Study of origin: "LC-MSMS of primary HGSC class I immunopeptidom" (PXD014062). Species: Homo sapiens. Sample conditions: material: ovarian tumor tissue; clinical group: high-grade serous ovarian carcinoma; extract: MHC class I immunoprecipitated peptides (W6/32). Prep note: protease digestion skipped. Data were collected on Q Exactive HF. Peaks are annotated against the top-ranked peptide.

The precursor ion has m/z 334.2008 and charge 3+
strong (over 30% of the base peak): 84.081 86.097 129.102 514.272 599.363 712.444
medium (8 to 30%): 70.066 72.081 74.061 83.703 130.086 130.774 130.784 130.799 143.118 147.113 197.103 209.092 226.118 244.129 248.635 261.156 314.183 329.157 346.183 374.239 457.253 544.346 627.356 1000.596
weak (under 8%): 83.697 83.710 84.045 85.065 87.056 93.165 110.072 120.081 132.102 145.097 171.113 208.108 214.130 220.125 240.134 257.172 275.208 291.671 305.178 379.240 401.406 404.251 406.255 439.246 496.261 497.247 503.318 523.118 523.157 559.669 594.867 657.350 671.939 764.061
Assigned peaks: {"y1 +K": 147.113, "y1++": 74.061, "y2 +N": 261.156, "y3 +I": 374.239, "y5 +GL": 544.346, "b2 +GR": 214.130, "b3 +D": 329.157, "b4 +K": 457.253, "b5 +G": 514.272, "b6 +L": 627.356, "b6++": 314.183, "y1-H2O": 129.102, "y1-NH3": 130.086, "y2-NH3": 244.129, "b2-NH3": 197.103, "b4-H2O": 439.246, "b4-H2O++": 220.125, "b5-H2O": 496.261, "b5-NH3": 497.247, "b5-H2O++": 248.635, "b6-H2O++": 305.178, "a6": 599.363, "p": 1000.596, "immonium K-NH3": 84.081, "immonium L/I": 86.097, "immonium N": 87.056}
Assignment: GRDKGLINK
Posterior probability: 99%
PTMs: none | Formula: C42H77N15O13 | Calculated mass: 999.5825 Da | Error: -2.0 ppm | Protein: Protein FAM13A (FAM13A, O94988) | Protein positions: 421-429 | Organism: Homo sapiens | Neutral mass: 999.581 Da